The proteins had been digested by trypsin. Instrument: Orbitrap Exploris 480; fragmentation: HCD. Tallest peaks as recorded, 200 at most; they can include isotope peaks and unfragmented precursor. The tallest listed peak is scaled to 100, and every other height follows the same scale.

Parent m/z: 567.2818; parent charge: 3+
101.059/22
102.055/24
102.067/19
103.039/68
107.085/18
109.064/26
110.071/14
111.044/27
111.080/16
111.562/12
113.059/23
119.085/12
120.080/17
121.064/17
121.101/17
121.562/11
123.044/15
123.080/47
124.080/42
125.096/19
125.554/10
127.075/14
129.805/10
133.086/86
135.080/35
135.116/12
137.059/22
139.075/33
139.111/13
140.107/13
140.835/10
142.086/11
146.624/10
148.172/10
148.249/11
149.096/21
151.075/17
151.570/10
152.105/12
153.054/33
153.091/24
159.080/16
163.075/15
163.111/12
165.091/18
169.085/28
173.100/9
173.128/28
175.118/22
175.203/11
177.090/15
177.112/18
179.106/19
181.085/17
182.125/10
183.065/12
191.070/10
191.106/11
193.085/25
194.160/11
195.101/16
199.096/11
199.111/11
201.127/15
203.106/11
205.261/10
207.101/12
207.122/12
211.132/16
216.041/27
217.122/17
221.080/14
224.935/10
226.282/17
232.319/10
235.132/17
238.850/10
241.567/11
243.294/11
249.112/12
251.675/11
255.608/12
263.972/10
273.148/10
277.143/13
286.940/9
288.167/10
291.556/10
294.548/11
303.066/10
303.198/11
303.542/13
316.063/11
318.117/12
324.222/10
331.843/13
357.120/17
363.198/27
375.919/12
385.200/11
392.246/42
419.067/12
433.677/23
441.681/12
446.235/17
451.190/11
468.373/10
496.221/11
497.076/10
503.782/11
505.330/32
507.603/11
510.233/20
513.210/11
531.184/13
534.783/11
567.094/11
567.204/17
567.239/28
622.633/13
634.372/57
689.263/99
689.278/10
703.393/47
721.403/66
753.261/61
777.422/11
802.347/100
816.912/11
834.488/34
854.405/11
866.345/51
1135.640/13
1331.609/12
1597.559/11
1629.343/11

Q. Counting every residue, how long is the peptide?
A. It has 11 residues.

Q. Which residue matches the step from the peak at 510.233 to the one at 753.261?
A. That is a gap of 243.028, so it matches tyrosine (Y) with phosphorylation (residue mass 243.030).

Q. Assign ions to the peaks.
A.
ion	m/z
y1	175.12
y3	363.20
y4	510.23
y5	753.26
y6	866.35
y6++	433.68
b1	392.25
b2	505.33
b3	634.37
b4	721.40
b5	834.49
y3-H2O++	173.10
y4-CH4SO	446.24
y5-CH4SO	689.26
y6-CH4SO	802.35
b4-H2O	703.39
imm(E)	102.06
imm(Y(ph))	216.04

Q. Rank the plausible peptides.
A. {"(tmtpro)-SLESLIY(ph)M(ox)STR": "99%"}